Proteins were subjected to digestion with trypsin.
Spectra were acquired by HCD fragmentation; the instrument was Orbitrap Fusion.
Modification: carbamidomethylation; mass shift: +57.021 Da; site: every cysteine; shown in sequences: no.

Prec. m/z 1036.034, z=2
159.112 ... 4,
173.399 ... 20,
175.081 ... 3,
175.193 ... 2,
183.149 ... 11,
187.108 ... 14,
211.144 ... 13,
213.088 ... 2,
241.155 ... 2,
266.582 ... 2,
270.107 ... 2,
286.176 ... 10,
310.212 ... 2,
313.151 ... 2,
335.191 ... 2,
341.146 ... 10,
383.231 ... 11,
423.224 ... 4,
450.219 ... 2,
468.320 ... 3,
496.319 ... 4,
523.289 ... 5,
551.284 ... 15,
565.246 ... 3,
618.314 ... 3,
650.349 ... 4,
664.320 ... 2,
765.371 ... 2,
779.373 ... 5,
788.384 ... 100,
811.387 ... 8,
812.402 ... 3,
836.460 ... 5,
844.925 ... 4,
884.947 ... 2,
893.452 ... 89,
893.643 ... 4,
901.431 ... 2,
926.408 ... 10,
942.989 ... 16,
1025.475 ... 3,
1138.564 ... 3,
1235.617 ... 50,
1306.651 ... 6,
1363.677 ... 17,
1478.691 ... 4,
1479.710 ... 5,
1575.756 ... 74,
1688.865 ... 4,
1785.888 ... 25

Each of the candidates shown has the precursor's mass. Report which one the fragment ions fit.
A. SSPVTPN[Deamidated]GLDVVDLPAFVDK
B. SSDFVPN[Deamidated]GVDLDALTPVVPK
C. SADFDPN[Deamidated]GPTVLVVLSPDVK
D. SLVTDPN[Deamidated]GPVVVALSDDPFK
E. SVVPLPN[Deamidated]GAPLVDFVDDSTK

E fits best. The b and y ions that match come to 0 for A, 0 for B, 0 for C, 0 for D and 25 for E.

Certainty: 99%
Fragment annotation:
* 788.384 = y(15)²⁺
* 893.452 = y(17)²⁺
* 1575.756 = y(15)
* 1235.617 = y(11)
* 1785.888 = y(17)
* 1363.677 = y(13)
* 942.989 = y(18)²⁺
* 551.284 = PLPN[Deamidated]GA internal
* 187.108 = b(2)
* 211.144 = PL internal
* 183.149 = PL-CO internal
* 383.231 = b(4)
* 286.176 = b(3)
* 341.146 = PN[Deamidated]GA internal
* 926.408 = y(8)
* 811.387 = y(7)
* 1306.651 = y(12)
* 836.460 = b(9)
* 779.373 = y(15)-H2O²⁺
* 159.112 = a(2)
* 1478.691 = y(14)
* 423.224 = PLPN[Deamidated] internal
* 496.319 = b(5)
* 1688.865 = y(16)
* 844.925 = y(16)²⁺
* 468.320 = a(5)
* 618.314 = y(11)²⁺
* 565.246 = y(5)
* 1138.564 = y(10)
* 1025.475 = y(9)
* 335.191 = y(3)
* 310.212 = VPL internal
* 884.947 = y(17)-NH3²⁺
* 664.320 = y(6)
* 450.219 = y(4)
* 213.088 = PN[Deamidated] internal
* 270.107 = PN[Deamidated]G internal